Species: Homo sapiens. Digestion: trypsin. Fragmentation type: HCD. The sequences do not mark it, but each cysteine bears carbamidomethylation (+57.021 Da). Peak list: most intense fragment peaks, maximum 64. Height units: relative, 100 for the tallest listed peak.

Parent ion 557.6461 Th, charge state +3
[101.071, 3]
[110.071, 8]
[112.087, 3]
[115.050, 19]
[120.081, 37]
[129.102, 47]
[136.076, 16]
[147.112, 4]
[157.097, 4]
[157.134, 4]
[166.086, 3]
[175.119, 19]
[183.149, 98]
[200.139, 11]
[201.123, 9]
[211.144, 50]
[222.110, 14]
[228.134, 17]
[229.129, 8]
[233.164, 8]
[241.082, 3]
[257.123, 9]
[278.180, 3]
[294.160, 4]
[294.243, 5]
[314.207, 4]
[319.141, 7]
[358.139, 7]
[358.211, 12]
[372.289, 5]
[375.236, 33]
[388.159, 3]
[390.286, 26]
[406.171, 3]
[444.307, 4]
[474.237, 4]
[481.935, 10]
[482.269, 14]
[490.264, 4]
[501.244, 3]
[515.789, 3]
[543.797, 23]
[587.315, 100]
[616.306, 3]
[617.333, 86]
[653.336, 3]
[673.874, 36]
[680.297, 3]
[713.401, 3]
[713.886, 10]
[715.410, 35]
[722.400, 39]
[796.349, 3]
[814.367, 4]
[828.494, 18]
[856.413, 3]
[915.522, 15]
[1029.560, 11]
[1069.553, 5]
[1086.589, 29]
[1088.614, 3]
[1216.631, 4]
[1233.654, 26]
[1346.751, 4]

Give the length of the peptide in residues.
Residue count: 15.

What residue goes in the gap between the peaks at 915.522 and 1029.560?
The spacing of 114.038 matches asparagine (N), whose residue mass is 114.043.

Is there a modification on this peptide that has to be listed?
Yes, namely carbamylation on the N-terminus.

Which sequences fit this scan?
[Carbamyl]-AIPLFGNSLKPDSLR
Chance of being right: 99%

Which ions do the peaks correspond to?
112.087 → R-NH3 immonium
115.050 → b1
120.081 → F immonium
175.119 → y1
183.149 → int(IP-CO)
200.139 → a2
201.123 → int(SL)
211.144 → int(IP)
228.134 → b2
294.160 → y5++
319.141 → int(FGN)
358.211 → y6++
375.236 → y3
406.171 → int(FGNS)
481.935 → y13+++
482.269 → y13+++ isotope
490.264 → y4
543.797 → y10++
587.315 → y5
616.306 → int(PLFGNS)
617.333 → y11++
673.874 → y12++
713.401 → y13-H2O++
713.886 → y13-NH3++
715.410 → y6
722.400 → y13++
828.494 → y7
915.522 → y8
1029.560 → y9
1069.553 → y10-NH3
1086.589 → y10
1216.631 → y11-NH3
1233.654 → y11
1346.751 → y12